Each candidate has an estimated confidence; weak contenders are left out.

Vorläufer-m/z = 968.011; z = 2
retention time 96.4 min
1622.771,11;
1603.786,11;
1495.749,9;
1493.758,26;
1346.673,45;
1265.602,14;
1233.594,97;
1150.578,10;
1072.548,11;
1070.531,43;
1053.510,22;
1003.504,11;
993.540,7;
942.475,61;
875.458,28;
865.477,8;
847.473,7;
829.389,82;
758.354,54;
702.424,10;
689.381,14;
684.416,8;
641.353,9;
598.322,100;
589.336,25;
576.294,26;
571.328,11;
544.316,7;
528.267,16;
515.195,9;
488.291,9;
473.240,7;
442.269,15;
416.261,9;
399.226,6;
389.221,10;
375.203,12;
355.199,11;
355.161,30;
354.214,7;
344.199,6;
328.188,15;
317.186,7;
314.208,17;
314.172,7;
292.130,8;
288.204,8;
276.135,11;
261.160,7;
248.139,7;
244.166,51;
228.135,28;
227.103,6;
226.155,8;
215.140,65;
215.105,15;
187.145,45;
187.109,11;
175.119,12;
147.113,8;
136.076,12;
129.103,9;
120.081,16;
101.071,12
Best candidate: TLVQFLYQIAC(+57.02)PEQPK
Confidence: 0.90
Theoretical neutral mass: 1933.9972 Da | Intensity explained: 79% | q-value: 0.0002 | Protein match: Cytosol aminopeptidase (S-Lap3, Q961W5) | Taxon: Drosophila melanogaster | Stretches of unproven order: T1-L2, P12-Q14
Peak labels: 101.071 is imm(Q); 120.081 is imm(F); 129.103 is y1-H2O; 136.076 is imm(Y); 147.113 is y1; 187.145 is a2; 215.140 is b2; 226.155 is y2-H2O; 227.103 is PE internal; 228.135 is VQ internal; 244.166 is y2; 248.139 is QF-CO internal; 261.160 is FL internal; 276.135 is QF internal; 292.130 is YQ internal; 314.208 is b3; 354.214 is y3-H2O; 355.161 is PEQ internal; 355.199 is y3-NH3; 375.203 is VQF internal; 389.221 is QFL internal; 442.269 is b4; 488.291 is LVQF internal; 515.195 is C(+57.02)PEQ internal; 571.328 is b5-H2O; 589.336 is b5; 598.322 is y5; 684.416 is b6-H2O; 702.424 is b6; 758.354 is y6; 829.389 is y7; 847.473 is b7-H2O; 865.477 is b7; 942.475 is y8; 993.540 is b8; 1053.510 is y9-NH3; 1070.531 is y9; 1233.594 is y10; 1346.673 is y11; 1493.758 is y12; 1603.786 is y13-H2O

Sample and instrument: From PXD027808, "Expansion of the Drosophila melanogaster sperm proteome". Sample species: Drosophila melanogaster. Sample details: strain: w1118; material: sperm from seminal vesicles; time: 7 days old; medium: cornmeal medium. The peptides result from digestion with trypsin. Which instrument? Q Exactive.